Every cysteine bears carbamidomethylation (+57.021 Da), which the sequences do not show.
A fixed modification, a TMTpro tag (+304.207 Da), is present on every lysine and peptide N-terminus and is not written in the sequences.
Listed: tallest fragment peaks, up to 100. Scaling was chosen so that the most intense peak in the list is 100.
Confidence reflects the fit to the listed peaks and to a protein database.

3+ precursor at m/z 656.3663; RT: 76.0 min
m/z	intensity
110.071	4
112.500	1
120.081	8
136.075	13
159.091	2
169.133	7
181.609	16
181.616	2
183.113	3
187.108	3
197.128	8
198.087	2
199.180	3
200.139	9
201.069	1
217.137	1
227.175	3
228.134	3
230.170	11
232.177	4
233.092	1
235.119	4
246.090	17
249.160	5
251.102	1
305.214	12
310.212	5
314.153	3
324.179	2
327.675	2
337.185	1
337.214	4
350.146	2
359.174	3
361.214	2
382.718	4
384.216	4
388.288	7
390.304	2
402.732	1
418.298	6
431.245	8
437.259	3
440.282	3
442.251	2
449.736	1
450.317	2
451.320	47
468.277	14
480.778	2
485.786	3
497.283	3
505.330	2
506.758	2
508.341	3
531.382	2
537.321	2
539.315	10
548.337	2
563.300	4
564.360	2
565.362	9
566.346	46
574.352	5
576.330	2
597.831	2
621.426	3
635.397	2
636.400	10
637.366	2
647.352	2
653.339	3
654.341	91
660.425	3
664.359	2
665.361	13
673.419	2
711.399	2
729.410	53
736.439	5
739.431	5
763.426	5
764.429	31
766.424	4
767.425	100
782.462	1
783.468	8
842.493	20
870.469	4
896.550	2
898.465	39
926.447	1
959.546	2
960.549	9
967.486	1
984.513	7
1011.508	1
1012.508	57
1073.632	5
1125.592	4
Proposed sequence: YADLMNILYDK
ID confidence: 99%
Mods: only the fixed ones | Precursor mass error: +2.0 ppm | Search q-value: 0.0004 | Source protein: GTP-binding protein 4 (GTPBP4, Q9BZE4) | Position in protein: 79-89 | Taxon: Homo sapiens | Measured neutral mass: 1966.077 Da | Termini: one end was not made by the enzyme | Order taken from the database: none
What each peak is:
136.075  imm. Y
199.180  internal IL-CO
200.139  internal NI-CO
227.175  internal IL
228.134  internal NI
246.090  internal MN
305.214  cleaved tag
359.174  internal LMN
440.282  a(1)
451.320  y(1)
468.277  b(1)
539.315  b(2)
548.337  y(2)-H2O
566.346  y(2)
654.341  b(3)
711.399  y(3)-H2O
729.410  y(3)
739.431  a(4)
767.425  b(4)
842.493  y(4)
870.469  a(5)
898.465  b(5)
984.513  a(6)
1012.508  b(6)
1125.592  b(7)

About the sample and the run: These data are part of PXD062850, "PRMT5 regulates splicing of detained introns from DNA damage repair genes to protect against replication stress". Organism: Homo sapiens. Sample conditions: material: Merkel cell carcinoma cells. The peptides result from digestion with trypsin. Instrument: Orbitrap Eclipse, HCD.